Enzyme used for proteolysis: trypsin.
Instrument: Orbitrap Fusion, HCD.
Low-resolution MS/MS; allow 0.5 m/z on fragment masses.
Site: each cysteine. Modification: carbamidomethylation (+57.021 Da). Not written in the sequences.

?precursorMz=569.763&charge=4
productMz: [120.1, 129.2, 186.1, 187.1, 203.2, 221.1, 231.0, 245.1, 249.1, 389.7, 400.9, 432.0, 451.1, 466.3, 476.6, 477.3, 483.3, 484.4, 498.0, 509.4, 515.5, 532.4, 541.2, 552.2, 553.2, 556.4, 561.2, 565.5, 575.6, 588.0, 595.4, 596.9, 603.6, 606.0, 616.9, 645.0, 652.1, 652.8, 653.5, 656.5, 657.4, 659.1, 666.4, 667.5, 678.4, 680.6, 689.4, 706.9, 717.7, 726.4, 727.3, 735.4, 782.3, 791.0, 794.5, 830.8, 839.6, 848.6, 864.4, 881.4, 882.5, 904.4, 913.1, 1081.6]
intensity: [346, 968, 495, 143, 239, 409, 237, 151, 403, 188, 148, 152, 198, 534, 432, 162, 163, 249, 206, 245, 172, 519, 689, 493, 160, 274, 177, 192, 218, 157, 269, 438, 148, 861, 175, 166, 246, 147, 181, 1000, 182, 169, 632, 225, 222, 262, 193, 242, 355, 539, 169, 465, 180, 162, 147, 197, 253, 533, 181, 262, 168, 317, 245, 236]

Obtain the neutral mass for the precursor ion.
In daltons, 2275.023, from (m/z − 1.00728) × 4.

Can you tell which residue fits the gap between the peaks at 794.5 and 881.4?
It works out to 86.9, which fits serine (S) (residue mass 87.0).

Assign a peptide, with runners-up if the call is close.
  GKTFEDEGTTEEASQAEYRK - 99%

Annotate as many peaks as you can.
656.5 (y11++); 129.2 (y1-H2O); 606.0 (y10++); 541.2 (y9++); 666.4 (y5); 466.3 (y3); 186.1 (b2); 735.4 (y13++); 120.1 (immonium F); 595.4 (y4); 881.4 (y7); 913.1 (y16-H2O++); 706.9 (y12++); 1081.6 (y9); 667.5 (y5 M+1); 678.4 (b6); 689.4 (b13-H2O++); 565.5 (prec-H2O++++); 864.4 (b8 or y7-NH3); 882.5 (y7 M+1); 483.3 (b9++); 791.0 (y14-H2O++); 794.5 (y6)